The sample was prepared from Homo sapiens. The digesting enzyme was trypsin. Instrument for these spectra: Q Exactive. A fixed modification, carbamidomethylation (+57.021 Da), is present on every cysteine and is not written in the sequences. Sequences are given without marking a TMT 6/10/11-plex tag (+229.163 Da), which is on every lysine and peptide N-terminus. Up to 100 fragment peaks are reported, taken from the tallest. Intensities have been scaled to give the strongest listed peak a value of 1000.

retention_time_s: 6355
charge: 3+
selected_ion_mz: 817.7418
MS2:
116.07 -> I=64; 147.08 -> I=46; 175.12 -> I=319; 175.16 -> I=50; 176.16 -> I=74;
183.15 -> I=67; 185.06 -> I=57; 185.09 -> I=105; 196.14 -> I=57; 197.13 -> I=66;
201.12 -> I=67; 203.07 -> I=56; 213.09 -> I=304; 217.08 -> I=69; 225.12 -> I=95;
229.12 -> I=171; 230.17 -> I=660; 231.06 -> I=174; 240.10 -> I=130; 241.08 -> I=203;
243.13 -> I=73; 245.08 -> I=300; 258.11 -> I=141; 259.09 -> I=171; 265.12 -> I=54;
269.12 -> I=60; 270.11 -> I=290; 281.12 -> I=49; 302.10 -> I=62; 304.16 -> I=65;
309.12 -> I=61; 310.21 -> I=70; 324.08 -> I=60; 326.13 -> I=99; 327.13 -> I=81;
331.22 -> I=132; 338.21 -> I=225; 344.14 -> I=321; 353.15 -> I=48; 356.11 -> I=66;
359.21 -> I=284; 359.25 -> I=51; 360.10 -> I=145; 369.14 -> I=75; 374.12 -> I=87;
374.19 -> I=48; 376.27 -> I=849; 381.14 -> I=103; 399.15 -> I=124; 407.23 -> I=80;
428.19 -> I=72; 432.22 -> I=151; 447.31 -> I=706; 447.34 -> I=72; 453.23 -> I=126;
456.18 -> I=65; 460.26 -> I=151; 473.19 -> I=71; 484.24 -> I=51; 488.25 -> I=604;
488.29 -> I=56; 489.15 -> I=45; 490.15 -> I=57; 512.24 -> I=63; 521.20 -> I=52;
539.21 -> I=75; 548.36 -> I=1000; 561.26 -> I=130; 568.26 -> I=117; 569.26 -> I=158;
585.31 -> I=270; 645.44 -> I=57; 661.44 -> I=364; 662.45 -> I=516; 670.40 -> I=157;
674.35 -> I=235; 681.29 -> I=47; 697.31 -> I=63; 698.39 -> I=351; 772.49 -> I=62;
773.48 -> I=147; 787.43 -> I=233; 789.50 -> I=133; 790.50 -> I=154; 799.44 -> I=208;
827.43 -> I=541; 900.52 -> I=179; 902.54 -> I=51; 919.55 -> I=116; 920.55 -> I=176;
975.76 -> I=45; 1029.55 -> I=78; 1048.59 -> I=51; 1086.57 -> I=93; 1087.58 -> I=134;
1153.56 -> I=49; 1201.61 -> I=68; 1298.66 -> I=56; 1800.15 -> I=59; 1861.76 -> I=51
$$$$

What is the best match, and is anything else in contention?
EEPLEPDGGPDGELLLEQER
Confidence: almost certain

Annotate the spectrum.
  175.12 y1
  230.17 intact tag
  270.11 internal PDG
  302.10 internal DGE
  304.16 y2
  327.13 internal PDGG
  331.22 a1
  359.21 b1
  399.15 internal EPDG
  432.22 y3
  460.26 a2
  488.25 b2
  512.24 internal PDGEL
  539.21 internal PDGGPD
  561.26 y4
  585.31 b3
  670.40 a4
  674.35 y5
  698.39 b4
  787.43 y6
  799.44 a5
  827.43 b5
  900.52 y7
  1029.55 y8
  1086.57 y9
  1153.56 b9
  1201.61 y10
  1298.66 y11